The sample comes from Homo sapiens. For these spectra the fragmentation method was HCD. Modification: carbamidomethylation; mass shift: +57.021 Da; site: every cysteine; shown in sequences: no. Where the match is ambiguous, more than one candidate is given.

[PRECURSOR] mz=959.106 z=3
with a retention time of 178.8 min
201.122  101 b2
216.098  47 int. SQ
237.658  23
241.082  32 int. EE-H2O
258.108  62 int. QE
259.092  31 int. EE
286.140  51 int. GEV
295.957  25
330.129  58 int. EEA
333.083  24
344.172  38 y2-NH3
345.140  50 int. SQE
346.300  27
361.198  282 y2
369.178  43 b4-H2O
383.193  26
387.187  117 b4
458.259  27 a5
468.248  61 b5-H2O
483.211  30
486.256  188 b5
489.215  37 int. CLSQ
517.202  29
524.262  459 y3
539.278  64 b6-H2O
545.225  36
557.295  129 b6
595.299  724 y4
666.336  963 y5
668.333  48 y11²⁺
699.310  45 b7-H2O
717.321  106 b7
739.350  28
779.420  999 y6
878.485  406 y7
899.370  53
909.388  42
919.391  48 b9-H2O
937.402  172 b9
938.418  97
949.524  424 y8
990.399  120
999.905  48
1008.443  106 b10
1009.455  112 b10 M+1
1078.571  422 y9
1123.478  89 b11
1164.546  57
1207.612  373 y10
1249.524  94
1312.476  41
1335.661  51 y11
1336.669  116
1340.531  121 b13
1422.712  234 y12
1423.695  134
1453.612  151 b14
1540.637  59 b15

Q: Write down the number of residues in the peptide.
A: Residues: 26.

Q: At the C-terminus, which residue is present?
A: The residue is arginine (R).

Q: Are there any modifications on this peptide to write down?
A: No, none to report.

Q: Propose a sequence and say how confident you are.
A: SLGEVACGYADGCLSQEEAVLAAYWR
Assignment confidence: 99%